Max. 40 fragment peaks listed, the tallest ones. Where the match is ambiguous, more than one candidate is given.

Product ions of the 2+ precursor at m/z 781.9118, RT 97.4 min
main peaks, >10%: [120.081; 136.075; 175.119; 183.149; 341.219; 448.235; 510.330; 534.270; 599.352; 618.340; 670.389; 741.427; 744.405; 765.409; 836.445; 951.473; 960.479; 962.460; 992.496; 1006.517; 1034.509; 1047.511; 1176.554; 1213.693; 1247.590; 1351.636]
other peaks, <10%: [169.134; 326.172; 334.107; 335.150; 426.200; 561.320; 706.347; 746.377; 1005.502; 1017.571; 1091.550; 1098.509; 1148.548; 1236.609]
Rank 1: LLNMVPYFQANPR (0.90)
Elemental formula: C72H111N19O18S | Precursor mass error: +1.0 ppm | Intensity explained: 21% | Measured neutral mass: 1561.809 Da | Residues the ladder does not order: L1-N3, P6-P12
What each peak is: 992.496: y8 | 341.219: b3 | 175.119: y1 | 136.075: immonium Y | 120.081: immonium F | 1091.550: y9
Apparently also in the isolation window: VDYRPITDSEAM[Oxidation]DAFGLLC[Carbamidomethyl]R/3 at m/z 782.37, with 335.150: y2 | 448.235: y3 | 534.270: b4 | 561.320: y4 | 618.340: y5 | 744.405: b6 | 765.409: y6 | 836.445: y7 | 951.473: y8 | 960.479: b8 | 1047.511: b9 | 1098.509: y9 | 1176.554: b10 | 1247.590: b11

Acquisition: The biological material was derived from Mycobacterium tuberculosis H37Rv. Proteolysis was carried out with trypsin. Mass spectrometer used: Orbitrap Eclipse.